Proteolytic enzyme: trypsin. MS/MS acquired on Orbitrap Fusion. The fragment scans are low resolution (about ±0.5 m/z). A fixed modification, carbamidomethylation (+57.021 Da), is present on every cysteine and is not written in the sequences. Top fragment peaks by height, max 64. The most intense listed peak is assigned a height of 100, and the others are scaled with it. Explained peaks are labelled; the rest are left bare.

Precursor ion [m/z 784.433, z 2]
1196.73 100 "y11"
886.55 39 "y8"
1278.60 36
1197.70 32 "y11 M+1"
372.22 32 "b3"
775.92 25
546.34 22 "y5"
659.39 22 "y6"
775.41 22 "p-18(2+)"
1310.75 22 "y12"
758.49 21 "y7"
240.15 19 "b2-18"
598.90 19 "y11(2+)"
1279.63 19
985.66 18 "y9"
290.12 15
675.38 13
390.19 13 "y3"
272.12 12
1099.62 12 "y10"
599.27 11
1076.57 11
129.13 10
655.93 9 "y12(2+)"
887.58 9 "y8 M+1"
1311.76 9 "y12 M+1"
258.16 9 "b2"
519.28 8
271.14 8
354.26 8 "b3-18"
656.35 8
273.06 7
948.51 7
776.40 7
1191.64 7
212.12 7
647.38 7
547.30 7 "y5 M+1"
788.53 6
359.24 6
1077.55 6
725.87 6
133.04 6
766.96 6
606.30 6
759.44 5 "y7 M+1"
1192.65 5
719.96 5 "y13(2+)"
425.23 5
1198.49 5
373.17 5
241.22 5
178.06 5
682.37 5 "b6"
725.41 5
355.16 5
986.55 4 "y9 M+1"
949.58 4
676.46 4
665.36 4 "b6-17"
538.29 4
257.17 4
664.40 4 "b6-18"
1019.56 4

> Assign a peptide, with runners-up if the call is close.
EKNPNVQVIGVQSR (confidence 0.99)

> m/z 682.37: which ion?
That peak, m/z 682.37, is b6: the first 6 residues (EKNPNV), charge 1+.